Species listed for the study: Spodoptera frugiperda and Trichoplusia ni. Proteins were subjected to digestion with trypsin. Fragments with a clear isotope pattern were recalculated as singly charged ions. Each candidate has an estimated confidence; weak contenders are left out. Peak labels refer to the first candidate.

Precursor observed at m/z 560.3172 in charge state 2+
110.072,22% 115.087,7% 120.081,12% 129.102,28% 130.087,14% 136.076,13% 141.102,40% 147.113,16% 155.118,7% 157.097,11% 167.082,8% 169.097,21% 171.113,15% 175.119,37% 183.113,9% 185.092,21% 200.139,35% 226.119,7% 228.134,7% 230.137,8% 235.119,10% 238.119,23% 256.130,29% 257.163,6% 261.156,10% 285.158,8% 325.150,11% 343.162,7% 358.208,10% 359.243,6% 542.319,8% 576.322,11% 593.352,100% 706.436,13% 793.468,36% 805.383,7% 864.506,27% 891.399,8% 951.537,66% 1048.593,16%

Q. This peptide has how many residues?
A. Length: 11 residues.

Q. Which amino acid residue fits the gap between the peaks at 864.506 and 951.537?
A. Measured gap 87.031 versus residue mass 87.032: a match to serine (S).

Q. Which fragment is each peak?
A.
175.119: y1
359.243: y3
593.352: y5
706.436: y6
793.468: y7
864.506: y8
951.537: y9
1048.593: y10
169.097: b2
256.130: b3
576.322: y5-NH3
238.119: b3-H2O
141.102: a2
228.134: a3
157.097: internal-PS-CO
167.082: internal-PS-H2O
185.092: internal-PS
235.119: internal-PH
343.162: internal-PSAS
110.072: H immonium

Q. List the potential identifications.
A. APSASLPHALR
How sure: almost certain

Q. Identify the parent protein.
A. Elongation factor 1-beta' (LOC118271654, A0A2H1WH12, Spodoptera frugiperda), residues 44 to 54.

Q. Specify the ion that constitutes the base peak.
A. The peak at m/z 593.352 is assigned to y5, which represents the last 5 residues (PHALR), charge 1+.